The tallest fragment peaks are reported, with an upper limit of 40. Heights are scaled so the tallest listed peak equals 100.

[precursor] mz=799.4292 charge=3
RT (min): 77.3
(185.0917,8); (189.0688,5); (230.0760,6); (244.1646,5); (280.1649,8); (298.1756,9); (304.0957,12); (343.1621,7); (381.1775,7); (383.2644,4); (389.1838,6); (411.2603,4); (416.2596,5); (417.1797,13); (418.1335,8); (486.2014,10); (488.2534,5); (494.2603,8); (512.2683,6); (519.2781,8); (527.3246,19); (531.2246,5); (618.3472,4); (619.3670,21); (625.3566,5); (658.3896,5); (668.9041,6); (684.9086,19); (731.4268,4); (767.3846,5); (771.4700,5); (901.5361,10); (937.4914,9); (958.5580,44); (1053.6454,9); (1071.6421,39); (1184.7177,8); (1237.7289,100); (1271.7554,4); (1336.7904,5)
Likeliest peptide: GMNDLLGMDLVPSPK(+57.02)IIEAGLR
Probability: 0.40
Ions assigned: 416.2596 [y4], 658.3896 [y6], 771.4700 [y7], 1053.6454 [y9], 527.3246 [y9++], 1237.7289 [y11], 619.3670 [y11++], 1336.7904 [y12], 668.9041 [y12++], 189.0688 [b2], 418.1335 [b4], 531.2246 [b5], 185.0917 [int(PS)], 230.0760 [int(ND)], 304.0957 [int(GMD)], 343.1621 [int(NDL)], 417.1797 [int(LGMD)]

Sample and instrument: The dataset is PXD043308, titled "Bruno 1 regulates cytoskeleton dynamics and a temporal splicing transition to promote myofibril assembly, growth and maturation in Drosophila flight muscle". In terms of species, the sample is from Drosophila melanogaster. The enzyme used for digestion was trypsin. MS2 spectra: HCD, acquired on Q Exactive HF.